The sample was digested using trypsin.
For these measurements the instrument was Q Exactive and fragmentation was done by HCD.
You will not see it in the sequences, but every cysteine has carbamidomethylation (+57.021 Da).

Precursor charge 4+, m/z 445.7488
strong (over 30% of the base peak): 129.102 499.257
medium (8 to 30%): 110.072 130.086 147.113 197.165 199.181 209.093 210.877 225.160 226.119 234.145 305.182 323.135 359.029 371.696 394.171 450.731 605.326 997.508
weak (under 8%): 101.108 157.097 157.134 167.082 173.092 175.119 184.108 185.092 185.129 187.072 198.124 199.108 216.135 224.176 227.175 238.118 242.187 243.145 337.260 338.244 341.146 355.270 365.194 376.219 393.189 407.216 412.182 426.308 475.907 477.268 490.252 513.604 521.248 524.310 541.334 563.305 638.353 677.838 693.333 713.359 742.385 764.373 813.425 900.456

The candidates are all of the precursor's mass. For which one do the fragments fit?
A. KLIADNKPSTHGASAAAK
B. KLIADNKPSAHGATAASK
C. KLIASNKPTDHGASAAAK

Answer: B
Counting the matched b and y ions gives 16 for A, 23 for B and 8 for C.

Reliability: confident
Fragment annotation:
101.108 a1+
110.072 imm. H
129.102 y1-H2O+
130.086 y1-NH3+
147.113 y1+
157.097 internal PS-CO
157.134 internal IA-CO
167.082 internal PS-H2O
173.092 internal AT
185.092 internal PS
185.129 internal IA
187.072 internal AD
199.181 internal LI-CO
216.135 y2-H2O+
224.176 b2-H2O+
225.160 b2-NH3+
227.175 internal LI
234.145 y2+
242.187 b2+
243.145 internal NK
305.182 y3+
337.260 b3-H2O+
338.244 b3-NH3+
355.270 b3+
371.696 y8++
376.219 y4+
393.189 internal PSAH
407.216 y9++
426.308 b4+
450.731 y10++
475.907 y15+++
477.268 y5+
490.252 y11-H2O++
499.257 y11++
513.604 y16+++
521.248 internal PSAHGA
524.310 b5-NH3+
541.334 b5+
563.305 y12++
605.326 y7+
638.353 b6-NH3+
677.838 y14++
713.359 y15++
742.385 y8+
813.425 y9+
900.456 y10+
997.508 y11+